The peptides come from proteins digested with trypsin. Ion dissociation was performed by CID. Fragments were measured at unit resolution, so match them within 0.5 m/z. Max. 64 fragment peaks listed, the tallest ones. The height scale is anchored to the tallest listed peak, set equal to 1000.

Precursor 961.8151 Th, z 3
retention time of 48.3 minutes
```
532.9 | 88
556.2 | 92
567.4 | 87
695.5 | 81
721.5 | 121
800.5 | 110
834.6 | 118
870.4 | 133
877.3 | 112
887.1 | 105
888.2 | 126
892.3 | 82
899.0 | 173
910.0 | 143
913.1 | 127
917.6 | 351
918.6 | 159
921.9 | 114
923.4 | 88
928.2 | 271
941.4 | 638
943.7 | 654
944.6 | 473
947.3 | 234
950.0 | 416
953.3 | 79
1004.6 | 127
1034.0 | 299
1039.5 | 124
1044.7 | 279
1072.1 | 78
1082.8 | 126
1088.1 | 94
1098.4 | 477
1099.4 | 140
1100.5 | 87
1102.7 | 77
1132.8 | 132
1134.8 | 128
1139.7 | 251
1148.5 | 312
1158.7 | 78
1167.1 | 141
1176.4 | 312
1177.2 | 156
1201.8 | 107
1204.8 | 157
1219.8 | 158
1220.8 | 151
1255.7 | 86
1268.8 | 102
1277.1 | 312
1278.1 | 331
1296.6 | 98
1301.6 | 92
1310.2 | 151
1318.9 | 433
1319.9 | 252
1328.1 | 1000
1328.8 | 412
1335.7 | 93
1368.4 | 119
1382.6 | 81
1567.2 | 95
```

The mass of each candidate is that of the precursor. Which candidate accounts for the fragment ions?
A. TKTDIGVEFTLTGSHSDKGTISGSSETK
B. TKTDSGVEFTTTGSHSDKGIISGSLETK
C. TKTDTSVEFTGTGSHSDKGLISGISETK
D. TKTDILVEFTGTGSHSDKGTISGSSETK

B, i.e. TKTDSGVEFTTTGSHSDKGIISGSLETK.

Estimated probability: 99%
Annotation:
721.5 → y7
834.6 → y8
1004.6 → y10
1132.8 → y11
1034.0 → y20 2+
1098.4 → y21 2+
1176.4 → y23 2+
1219.8 → y24 2+
1277.1 → y25 2+
1328.1 → y26 2+
1318.9 → b26 2+